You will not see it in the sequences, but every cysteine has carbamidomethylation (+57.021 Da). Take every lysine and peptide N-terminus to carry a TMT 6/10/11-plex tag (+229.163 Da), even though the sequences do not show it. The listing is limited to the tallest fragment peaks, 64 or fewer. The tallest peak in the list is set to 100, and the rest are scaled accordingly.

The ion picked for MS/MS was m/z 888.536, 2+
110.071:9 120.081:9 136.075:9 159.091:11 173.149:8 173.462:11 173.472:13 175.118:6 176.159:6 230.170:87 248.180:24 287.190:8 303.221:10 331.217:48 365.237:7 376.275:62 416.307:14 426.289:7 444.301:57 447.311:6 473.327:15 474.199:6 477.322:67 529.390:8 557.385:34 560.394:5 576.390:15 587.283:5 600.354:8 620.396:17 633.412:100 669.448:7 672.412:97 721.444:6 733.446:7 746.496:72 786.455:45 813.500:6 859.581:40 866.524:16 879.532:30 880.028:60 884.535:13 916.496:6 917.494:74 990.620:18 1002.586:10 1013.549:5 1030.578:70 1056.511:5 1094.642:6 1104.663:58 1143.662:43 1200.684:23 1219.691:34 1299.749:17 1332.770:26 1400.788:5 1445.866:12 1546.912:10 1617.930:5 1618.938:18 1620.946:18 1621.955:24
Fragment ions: y1 376.28 | y2 477.32 | y3 576.39 | y4 633.41 | y5 746.50 | y6 859.58 | y7 990.62 | y8 1104.66 | y9 1219.69 | y10 1332.77 | y11 1445.87 | b1 331.22 | b2 444.30 | b3 557.39 | b4 672.41 | b5 786.46 | b6 917.49 | b7 1030.58 | b8 1143.66 | b9 1200.68 | b10 1299.75 | b11 1400.79 | b2-H2O 426.29 | b7-NH3 1013.55 | a1 303.22 | a2 416.31 | a3 529.39 | a7 1002.59 | precursor-H2O++ 879.53 | precursor-NH3++ 880.03 | internal IN[+0.9840]NM 474.20 | cleaved tag 230.17
Assignment: TIIN[+0.9840]NMIIGVTK
Confidence in the match: 99%
Formula: C74[13C]8H144N16[15N]2O22S
Protein match: 60S ribosomal protein l9-like protein (CTHT_0009740, G0S0E5)
Residues: 110-121
Taxon: Chaetomium thermophilum
Neutral mass: 1775.057 Da

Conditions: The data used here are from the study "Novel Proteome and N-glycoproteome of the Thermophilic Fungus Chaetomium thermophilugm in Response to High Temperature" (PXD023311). The analysed material came from Thermochaetoides thermophila. The sample: strain: CGMCC 3.17990; material: mycelium; medium: CCM medium; time: 3 days growth; temperature: 30, 50 and 55 °C mixed in one TMT set; fraction: 3. Protease: trypsin. MS2 spectra: HCD, acquired on Q Exactive Plus.